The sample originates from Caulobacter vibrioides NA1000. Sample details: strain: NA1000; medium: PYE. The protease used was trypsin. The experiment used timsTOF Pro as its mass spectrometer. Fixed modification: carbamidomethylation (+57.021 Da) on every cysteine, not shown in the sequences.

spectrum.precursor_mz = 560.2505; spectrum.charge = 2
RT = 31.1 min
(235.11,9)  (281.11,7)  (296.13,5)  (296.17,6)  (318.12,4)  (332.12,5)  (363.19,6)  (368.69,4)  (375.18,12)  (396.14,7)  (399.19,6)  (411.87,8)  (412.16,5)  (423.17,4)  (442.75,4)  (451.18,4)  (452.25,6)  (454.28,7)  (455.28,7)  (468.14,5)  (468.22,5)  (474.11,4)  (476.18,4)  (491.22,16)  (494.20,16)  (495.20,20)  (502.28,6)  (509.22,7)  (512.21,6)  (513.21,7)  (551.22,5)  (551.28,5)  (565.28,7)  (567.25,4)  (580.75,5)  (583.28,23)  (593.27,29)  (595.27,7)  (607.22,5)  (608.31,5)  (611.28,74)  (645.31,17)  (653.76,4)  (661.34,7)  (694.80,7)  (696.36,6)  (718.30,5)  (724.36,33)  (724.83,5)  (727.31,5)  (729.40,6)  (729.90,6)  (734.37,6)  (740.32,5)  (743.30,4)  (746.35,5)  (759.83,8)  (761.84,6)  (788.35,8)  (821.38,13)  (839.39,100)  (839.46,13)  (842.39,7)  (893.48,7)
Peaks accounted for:
| m/z | ion |
|---|---|
| 281.11 | y2 |
| 396.14 | y3 |
| 509.22 | y4 |
| 512.21 | b5 |
| 611.28 | b6 |
| 724.36 | b7 |
| 839.39 | b8 |
| 491.22 | y4-H2O |
| 494.20 | b5-H2O |
| 593.27 | b6-H2O |
| 821.38 | b8-H2O |
| 583.28 | a6 |
| 696.36 | a7 |
Call: GHTDTVIDFD (70%)
Neutral mass: 1118.486 Da